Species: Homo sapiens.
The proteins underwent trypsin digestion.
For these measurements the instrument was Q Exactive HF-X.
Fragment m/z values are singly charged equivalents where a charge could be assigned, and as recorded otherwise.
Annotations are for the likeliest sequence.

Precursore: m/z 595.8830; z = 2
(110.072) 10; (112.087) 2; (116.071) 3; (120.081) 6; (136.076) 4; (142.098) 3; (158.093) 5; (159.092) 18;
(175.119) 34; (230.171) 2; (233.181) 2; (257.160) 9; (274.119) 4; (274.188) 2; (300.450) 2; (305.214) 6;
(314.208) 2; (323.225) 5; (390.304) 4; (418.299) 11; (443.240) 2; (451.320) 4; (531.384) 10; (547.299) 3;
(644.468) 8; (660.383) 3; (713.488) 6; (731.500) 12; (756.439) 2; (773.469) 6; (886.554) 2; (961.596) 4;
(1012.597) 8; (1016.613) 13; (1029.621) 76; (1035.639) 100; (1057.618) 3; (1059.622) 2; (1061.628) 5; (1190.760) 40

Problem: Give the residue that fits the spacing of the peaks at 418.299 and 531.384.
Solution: The gap comes to 113.085. The residue that fits is leucine or isoleucine (L/I), residue mass 113.084.

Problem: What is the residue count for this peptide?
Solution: Number of residues: 7.

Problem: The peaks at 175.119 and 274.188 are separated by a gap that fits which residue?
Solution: The gap is 99.069, which matches valine (V), residue mass 99.068.

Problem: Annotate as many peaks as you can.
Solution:
175.119 → y1+ +R
274.188 → y2+ +V
547.299 → y4+ +SW
660.383 → y5+ +L
773.469 → y6+ +L
418.299 → b1+ +[+304.2071]-I
531.384 → b2+ +L
644.468 → b3+ +L
731.500 → b4+ +S
158.093 → y1-NH3+
257.160 → y2-NH3+
443.240 → y3-NH3+
756.439 → y6-NH3+
713.488 → b4-H2O+
390.304 → a1+
1190.760 → p+
314.208 → int. LLS
112.087 → immonium R-NH3
159.092 → immonium W
305.214 → whole tag

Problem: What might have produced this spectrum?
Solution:
- [+304.2071]-ILLSWVR, 0.99